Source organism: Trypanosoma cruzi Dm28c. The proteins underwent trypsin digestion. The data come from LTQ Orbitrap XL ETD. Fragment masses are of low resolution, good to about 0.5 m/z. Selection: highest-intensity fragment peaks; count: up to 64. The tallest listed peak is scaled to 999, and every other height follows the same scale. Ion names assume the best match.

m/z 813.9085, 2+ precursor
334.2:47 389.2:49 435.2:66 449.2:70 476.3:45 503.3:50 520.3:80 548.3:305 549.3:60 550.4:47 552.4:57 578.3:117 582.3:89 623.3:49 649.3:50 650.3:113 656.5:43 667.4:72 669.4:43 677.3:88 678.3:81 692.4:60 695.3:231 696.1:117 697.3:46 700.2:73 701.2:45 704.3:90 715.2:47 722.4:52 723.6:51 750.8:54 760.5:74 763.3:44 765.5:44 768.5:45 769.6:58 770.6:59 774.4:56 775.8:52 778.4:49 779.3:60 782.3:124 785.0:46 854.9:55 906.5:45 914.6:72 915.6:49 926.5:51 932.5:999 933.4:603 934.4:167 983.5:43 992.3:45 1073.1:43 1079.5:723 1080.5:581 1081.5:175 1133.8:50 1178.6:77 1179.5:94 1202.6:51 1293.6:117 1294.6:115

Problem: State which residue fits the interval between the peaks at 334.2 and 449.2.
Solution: A difference of 115.0 is observed; it matches aspartate (D), residue mass 115.0.

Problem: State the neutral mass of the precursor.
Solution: Applying (m/z − 1.00728) × 2 yields 1625.802 Da.

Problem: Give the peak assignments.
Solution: y3 +IEK 389.2, y4 +S 476.3, y6 +DM 722.4, y8 +PI 932.5, y9 +F 1079.5, y10 +V 1178.6, y11 +D 1293.6, b3 +GYI 334.2, b4 +D 449.2, b5 +V 548.3, b6 +F 695.3, b6-H2O 677.3, b7-H2O 774.4, a5 520.3, y6-H2O or y12²⁺ 704.3, b5 M+1 549.3, b6 M+1 696.1, y8 M+1 933.4, y9 M+1 1080.5, y11 M+1 1294.6

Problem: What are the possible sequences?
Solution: GYIDVFPIDMSIEK (0.99)

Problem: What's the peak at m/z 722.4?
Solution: At m/z 722.4: y6, corresponding to the last 6 residues (DMSIEK), charge 1+.

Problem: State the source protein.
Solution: Elongation factor G, mitochondrial (C4B63_13g192, A0A2V2VPP4), residues 546 to 559 (shared; other genes: 3).

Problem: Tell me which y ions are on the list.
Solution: y3, y4, y6, y8, y9, y10 and y11.

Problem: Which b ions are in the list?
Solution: b3, b4, b5 and b6.